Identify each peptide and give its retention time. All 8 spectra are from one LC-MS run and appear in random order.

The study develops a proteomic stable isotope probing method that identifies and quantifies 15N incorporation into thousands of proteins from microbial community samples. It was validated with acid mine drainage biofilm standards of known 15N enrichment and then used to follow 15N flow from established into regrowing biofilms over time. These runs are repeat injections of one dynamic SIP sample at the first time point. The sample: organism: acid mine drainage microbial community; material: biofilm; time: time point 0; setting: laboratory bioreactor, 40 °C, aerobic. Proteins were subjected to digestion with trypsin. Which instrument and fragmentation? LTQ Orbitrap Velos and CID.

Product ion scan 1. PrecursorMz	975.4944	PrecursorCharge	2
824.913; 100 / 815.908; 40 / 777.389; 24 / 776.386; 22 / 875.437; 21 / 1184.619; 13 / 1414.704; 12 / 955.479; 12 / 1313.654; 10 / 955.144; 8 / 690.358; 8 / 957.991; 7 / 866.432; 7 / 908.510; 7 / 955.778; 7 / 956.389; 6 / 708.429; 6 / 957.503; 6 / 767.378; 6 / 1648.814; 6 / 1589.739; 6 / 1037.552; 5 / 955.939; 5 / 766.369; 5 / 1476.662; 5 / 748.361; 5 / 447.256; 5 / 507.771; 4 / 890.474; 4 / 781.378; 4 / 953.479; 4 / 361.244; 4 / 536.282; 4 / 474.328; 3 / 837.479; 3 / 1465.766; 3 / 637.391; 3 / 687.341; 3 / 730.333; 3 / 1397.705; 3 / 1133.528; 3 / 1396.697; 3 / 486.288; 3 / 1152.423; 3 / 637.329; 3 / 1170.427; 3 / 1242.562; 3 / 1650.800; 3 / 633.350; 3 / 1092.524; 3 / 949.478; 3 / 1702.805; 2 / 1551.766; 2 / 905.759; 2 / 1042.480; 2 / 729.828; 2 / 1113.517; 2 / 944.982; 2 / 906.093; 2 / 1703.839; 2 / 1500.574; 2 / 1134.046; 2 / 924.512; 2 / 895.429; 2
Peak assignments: {"361.24": "y3 +LTK", "474.33": "y4 +I", "637.39": "y5 +Y", "708.43": "y6 +A", "837.48": "y7 +E", "908.51": "y8 +A", "1037.55": "y9 +E", "1184.62": "y10 +F", "1313.65": "y11 +E", "1414.70": "y12 +T", "1551.77": "y13 +H", "776.39": "y13²⁺", "1648.81": "y14 +P", "824.91": "y14²⁺", "875.44": "y15²⁺ +T", "536.28": "b5", "637.33": "b6 +T", "766.37": "b7 +E", "1042.48": "b9 +FE", "1113.52": "b10 +A", "1242.56": "b11 +E", "1476.66": "b13 +AY", "1589.74": "b14 +I", "1396.70": "y12-H2O", "767.38": "y13-H2O²⁺", "815.91": "y14-H2O²⁺", "866.43": "y15-H2O²⁺", "748.36": "b7-H2O", "895.43": "b8-H2O", "729.83": "b13-H2O²⁺", "730.33": "b13-H2O²⁺ 13C", "1397.71": "y12-H2O 13C"}
Rank 1: SITPHTEFEAEAYILTK
Estimated confidence: 0.99
RT (min): 77.1

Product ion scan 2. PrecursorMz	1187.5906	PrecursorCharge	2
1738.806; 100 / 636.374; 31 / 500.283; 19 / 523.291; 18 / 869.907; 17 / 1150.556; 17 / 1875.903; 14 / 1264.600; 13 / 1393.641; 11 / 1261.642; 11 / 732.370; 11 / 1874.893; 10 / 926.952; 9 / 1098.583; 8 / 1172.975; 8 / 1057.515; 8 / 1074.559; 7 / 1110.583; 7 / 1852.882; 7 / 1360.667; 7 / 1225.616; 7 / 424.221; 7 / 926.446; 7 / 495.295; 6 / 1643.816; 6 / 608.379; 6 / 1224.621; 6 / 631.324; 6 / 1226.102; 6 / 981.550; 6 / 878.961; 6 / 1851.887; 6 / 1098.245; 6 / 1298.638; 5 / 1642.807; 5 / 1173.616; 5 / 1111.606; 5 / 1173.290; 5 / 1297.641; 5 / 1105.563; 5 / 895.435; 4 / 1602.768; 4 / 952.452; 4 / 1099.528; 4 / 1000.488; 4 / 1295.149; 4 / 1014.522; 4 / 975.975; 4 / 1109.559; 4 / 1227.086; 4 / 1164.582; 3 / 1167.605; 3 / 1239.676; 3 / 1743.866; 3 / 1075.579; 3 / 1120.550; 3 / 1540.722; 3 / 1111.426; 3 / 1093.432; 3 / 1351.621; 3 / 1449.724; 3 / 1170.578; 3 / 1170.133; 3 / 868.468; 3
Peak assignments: {"500.28": "y4", "631.32": "y5 +M", "732.37": "y6 +T", "895.44": "y7 +Y", "952.45": "y8 +G", "1150.56": "y10 +PT", "1264.60": "y11 +N", "1393.64": "y12 +Q[Deamidated]", "1540.72": "y13 +F", "1738.81": "y15 +PT", "869.91": "y15²⁺", "1851.89": "y16 +I", "926.45": "y16²⁺", "975.98": "y17²⁺ +V", "1057.52": "y18²⁺ +Y", "424.22": "b3 +FIY", "523.29": "b4 +V", "636.37": "b5 +I", "981.55": "b8 +PTF", "1110.58": "b9 +Q[Deamidated]", "1224.62": "b10 +N", "1642.81": "b14", "1743.87": "b15 +T", "1874.89": "b16 +M", "495.30": "a4", "608.38": "a5", "926.95": "y16²⁺ 13C", "1225.62": "b10 13C", "1643.82": "b14 13C", "1852.88": "y16 13C", "1875.90": "b16 13C"}
Rank 1: FIYVIPTFQ[Deamidated]NPTGYTMPVER
Estimated confidence: 0.99
RT (min): 96.1

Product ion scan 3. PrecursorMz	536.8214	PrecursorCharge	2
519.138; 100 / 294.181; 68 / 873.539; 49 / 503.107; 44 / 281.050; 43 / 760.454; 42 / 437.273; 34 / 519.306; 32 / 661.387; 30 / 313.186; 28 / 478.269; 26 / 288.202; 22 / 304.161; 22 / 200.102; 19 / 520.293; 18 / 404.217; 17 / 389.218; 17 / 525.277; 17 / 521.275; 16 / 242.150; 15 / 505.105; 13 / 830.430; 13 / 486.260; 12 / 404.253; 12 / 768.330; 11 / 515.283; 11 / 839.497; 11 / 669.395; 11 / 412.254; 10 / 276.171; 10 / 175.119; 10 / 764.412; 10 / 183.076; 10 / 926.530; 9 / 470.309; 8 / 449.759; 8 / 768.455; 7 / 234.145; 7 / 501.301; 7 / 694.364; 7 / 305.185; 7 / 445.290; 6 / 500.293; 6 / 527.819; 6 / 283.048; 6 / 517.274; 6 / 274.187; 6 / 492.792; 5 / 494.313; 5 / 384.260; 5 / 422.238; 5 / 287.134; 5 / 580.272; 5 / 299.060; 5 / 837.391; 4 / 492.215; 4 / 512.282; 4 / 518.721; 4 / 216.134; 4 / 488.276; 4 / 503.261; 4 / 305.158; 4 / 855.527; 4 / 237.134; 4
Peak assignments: {"234.15": "y2 +SK", "305.19": "y3 +A", "404.25": "y4 +V", "661.39": "y6 +KE", "760.45": "y7 +V", "873.54": "y8 +L", "437.27": "y8²⁺", "501.30": "y9²⁺ +Q", "200.10": "b2 +AQ", "313.19": "b3 +L", "412.25": "b4 +V", "669.40": "b6 +KE", "768.46": "b7 +V", "839.50": "b8 +A", "926.53": "b9 +S", "216.13": "y2-H2O", "515.28": "y5-H2O", "855.53": "y8-H2O", "492.79": "y9-NH3²⁺", "183.08": "b2-NH3", "384.26": "a4", "527.82": "precursor-H2O²⁺"}
Rank 1: AQLVKEVASK
Estimated confidence: 0.99
RT (min): 37.0

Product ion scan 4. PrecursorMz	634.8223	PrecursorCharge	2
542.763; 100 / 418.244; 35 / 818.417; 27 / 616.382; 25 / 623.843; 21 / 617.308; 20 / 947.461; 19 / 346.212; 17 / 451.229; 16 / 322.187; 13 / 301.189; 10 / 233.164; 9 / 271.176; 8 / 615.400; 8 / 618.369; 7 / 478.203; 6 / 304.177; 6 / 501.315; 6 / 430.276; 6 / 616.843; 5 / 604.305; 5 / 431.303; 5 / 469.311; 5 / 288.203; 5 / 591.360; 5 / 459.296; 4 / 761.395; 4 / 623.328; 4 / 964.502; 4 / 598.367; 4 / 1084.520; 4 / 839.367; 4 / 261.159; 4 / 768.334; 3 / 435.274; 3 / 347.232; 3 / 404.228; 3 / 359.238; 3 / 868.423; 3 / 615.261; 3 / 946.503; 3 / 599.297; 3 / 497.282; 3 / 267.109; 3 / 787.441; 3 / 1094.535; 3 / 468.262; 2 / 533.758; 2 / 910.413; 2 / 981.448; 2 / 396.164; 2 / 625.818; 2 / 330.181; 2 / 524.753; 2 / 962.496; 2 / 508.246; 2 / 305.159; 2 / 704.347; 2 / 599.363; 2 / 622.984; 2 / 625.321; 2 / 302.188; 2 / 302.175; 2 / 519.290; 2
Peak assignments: {"288.20": "y2 +LR", "359.24": "y3 +A", "430.28": "y4 +A", "501.32": "y5 +A", "761.40": "y7 +Q[Deamidated]M", "818.42": "y8 +G", "947.46": "y9 +E", "1084.52": "y10 +H", "542.76": "y10²⁺", "322.19": "b3 +AIH", "451.23": "b4 +E", "508.25": "b5 +G", "768.33": "b7 +Q[Deamidated]M", "839.37": "b8 +A", "910.41": "b9 +A", "981.45": "b10 +A", "1094.54": "b11 +L", "271.18": "y2-NH3", "533.76": "y10-H2O²⁺", "304.18": "b3-H2O", "625.82": "precursor-H2O²⁺", "267.11": "int(HE)"}
Rank 1: AIHEGQ[Deamidated]MAAALR
Estimated confidence: 0.95
RT (min): 50.2

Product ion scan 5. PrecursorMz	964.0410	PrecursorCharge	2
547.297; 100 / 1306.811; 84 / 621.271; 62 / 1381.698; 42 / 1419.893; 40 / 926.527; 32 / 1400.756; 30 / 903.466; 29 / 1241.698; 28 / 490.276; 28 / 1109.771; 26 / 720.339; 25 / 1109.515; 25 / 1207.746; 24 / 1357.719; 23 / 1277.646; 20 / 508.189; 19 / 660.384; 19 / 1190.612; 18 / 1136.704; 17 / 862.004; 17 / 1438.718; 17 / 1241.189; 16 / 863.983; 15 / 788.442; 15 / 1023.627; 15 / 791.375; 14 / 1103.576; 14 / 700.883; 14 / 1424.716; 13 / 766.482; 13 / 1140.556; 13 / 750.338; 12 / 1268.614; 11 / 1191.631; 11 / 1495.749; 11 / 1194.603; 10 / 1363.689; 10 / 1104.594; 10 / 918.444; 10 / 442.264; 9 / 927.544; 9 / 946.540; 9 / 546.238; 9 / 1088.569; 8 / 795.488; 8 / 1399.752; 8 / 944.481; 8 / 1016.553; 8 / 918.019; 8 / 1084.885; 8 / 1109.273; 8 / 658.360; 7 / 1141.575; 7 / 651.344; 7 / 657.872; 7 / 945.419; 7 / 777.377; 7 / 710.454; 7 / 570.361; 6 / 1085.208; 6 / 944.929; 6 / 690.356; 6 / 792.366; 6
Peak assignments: {"508.19": "y5", "621.27": "y6 +L", "720.34": "y7 +V", "791.38": "y8 +A", "1357.72": "y14", "863.98": "y17²⁺ +QLK", "442.26": "b4", "570.36": "b5 +K", "766.48": "b7 +PV", "1023.63": "b10 +GTV", "1136.70": "b11 +L", "1207.75": "b12 +A", "1306.81": "b13 +V", "1419.89": "b14 +L", "710.45": "b14²⁺", "862.00": "b17²⁺ +STD", "926.53": "b18²⁺ +E", "795.49": "b16-H2O²⁺", "918.02": "b18-NH3²⁺"}
Rank 1: SIQLKPVGTVLAVLSTDEG
Estimated confidence: 0.99
RT (min): 97.8

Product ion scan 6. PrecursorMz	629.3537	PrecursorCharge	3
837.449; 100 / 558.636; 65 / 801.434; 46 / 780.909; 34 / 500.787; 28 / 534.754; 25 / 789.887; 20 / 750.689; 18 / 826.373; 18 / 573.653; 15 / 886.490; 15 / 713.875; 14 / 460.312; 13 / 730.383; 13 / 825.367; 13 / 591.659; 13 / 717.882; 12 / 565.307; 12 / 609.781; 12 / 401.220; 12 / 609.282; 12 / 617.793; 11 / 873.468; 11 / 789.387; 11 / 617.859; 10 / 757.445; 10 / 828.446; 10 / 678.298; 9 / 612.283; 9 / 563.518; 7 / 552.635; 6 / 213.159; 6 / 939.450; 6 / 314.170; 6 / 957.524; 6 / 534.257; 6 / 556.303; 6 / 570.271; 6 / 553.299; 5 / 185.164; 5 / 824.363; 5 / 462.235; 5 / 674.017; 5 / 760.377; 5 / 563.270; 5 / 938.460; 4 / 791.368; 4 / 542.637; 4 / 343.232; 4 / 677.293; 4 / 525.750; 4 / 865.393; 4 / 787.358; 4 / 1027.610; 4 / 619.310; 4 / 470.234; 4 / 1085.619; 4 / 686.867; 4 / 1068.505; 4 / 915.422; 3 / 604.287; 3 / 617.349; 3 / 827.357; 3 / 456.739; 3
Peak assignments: {"460.31": "y4", "801.43": "y7 +PED", "401.22": "y7²⁺", "500.79": "y9²⁺ +AK", "565.31": "y10²⁺ +Q[Deamidated]", "686.87": "y12²⁺ +KD", "730.38": "y13²⁺ +S", "780.91": "y14²⁺ +T", "837.45": "y15²⁺ +L", "558.64": "y15³⁺", "591.66": "y16³⁺ +V", "213.16": "b2 +LV", "757.45": "b7", "886.49": "b8 +Q[Deamidated]", "957.52": "b9 +A", "1085.62": "b10 +K", "713.88": "b13²⁺ +PED", "556.30": "y10-H2O²⁺", "828.45": "y15-H2O²⁺", "185.16": "a2"}
Rank 1: LVLTSKDQ[Deamidated]AKPEDLLSK
Estimated confidence: 0.99
RT (min): 60.9

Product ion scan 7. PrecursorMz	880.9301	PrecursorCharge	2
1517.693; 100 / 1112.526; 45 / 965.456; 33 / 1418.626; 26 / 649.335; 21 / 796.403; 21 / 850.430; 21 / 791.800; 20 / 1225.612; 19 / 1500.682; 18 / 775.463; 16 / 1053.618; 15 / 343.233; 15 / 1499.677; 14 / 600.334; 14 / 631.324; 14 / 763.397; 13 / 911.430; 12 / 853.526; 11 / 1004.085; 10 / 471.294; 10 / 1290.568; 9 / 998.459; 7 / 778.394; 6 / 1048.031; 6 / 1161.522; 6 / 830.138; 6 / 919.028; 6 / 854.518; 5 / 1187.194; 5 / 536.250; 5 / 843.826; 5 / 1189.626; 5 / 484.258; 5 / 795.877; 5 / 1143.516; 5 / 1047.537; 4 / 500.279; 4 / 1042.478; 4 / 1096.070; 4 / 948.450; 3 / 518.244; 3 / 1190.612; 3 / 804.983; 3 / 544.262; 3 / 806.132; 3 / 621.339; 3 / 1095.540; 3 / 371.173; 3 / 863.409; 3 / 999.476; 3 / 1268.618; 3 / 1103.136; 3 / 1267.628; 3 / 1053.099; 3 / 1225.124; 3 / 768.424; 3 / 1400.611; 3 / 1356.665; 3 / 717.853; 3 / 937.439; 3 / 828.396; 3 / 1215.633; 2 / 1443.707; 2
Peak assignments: {"343.23": "y3 +VPK", "471.29": "y4 +Q", "600.33": "y5 +E", "763.40": "y6 +Y", "850.43": "y7 +S", "965.46": "y8 +N[Deamidated]", "1112.53": "y9 +F", "1225.61": "y10 +L", "795.88": "y13²⁺ +FSM", "536.25": "b5", "649.34": "b6 +L", "796.40": "b7 +F", "911.43": "b8 +N[Deamidated]", "998.46": "b9 +S", "1161.52": "b10 +Y", "1290.57": "b11 +E", "1418.63": "b12 +Q", "1517.69": "b13 +V", "518.24": "b5-H2O", "631.32": "b6-H2O", "778.39": "b7-H2O", "1143.52": "b10-H2O", "1400.61": "b12-H2O", "1499.68": "b13-H2O", "1500.68": "b13-NH3", "621.34": "a6"}
Rank 1: GLFSMLFN[Deamidated]SYEQVPK
Estimated confidence: 0.99
RT (min): 112.6

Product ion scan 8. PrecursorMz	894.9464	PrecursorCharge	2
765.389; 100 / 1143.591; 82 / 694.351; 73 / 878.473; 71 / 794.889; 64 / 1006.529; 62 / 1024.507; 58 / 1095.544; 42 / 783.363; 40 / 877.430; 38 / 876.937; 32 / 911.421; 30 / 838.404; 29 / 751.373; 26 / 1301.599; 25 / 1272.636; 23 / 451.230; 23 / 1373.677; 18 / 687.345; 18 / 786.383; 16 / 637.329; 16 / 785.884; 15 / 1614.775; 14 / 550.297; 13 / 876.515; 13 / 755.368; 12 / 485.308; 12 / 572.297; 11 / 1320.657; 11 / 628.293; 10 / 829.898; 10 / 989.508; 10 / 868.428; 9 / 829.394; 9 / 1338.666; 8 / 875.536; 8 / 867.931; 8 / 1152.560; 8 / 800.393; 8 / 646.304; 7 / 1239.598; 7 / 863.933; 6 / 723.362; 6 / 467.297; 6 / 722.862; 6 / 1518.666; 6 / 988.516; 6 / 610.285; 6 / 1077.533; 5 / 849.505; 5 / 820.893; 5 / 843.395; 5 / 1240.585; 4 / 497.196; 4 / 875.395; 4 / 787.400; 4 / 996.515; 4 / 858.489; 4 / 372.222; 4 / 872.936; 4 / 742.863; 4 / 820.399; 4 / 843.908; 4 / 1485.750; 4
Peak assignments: {"451.23": "y3 +FQ[Deamidated]R", "550.30": "y4 +V", "637.33": "y5 +S", "694.35": "y6 +G", "765.39": "y7 +A", "878.47": "y8 +I", "1006.53": "y9 +Q", "1143.59": "y10 +H", "572.30": "y10²⁺", "1272.64": "y11 +Q[Deamidated]", "1373.68": "y12 +T", "687.35": "y12²⁺", "722.86": "y13²⁺ +A", "751.37": "y14²⁺ +G", "794.89": "y15²⁺ +S", "838.40": "y16²⁺ +S", "646.30": "b7", "783.36": "b8 +H", "911.42": "b9 +Q", "1024.51": "b10 +I", "1095.54": "b11 +A", "1152.56": "b12 +G", "1239.60": "b13 +S", "1338.67": "b14 +V", "1614.78": "b16 +FQ[Deamidated]", "988.52": "y9-H2O", "989.51": "y9-NH3", "742.86": "y14-NH3²⁺", "785.88": "y15-H2O²⁺", "786.38": "y15-NH3²⁺", "829.39": "y16-H2O²⁺", "829.90": "y16-NH3²⁺", "628.29": "b7-H2O", "1077.53": "b11-H2O", "1320.66": "b14-H2O", "755.37": "a8", "996.52": "a10", "723.36": "y13²⁺ 13C"}
Rank 1: ISSGATQ[Deamidated]HQIAGSVFQ[Deamidated]R
Estimated confidence: 0.99
RT (min): 58.1